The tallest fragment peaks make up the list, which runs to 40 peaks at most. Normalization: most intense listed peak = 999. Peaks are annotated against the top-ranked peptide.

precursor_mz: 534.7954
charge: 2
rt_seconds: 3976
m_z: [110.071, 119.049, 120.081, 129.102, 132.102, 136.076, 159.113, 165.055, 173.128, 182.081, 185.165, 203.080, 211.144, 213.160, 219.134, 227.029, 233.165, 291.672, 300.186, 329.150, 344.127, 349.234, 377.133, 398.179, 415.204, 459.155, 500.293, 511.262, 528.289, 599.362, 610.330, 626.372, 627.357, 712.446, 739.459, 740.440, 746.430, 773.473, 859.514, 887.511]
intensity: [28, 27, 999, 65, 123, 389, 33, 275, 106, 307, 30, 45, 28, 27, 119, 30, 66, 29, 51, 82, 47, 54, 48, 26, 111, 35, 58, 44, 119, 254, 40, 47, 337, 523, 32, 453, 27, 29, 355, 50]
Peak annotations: 120.081 (imm(F)) | 712.446 (a7) | 740.440 (b7) | 136.076 (imm(Y)) | 859.514 (a8) | 627.357 (b6) | 182.081 (y1) | 599.362 (a6) | 528.289 (b5) | 415.204 (b4) | 329.150 (y2) | 500.293 (a5) | 887.511 (b8) | 511.262 (b5-NH3) | 610.330 (b6-NH3) | 185.165 (LV-CO internal) | 213.160 (LV internal) | 398.179 (b4-NH3)
Match: GNSRLVLFY, secure, 99%
PTMs: none | Elemental formula: C50H77N13O13 | Explained intensity: 76% | Order taken from the database: G1-R4

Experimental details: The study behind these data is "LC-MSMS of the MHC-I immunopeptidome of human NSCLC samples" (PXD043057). The sample derives from Homo sapiens. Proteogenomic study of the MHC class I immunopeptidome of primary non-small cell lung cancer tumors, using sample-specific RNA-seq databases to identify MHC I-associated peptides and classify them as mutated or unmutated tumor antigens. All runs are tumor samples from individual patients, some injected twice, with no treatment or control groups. Conditions of this sample: material: lung tumor tissue; clinical group: non-small cell lung carcinoma; extract: MHC class I immunoprecipitation (W6/32), eluted peptides. No protease was added before measurement. Instrument of acquisition: orbitrap.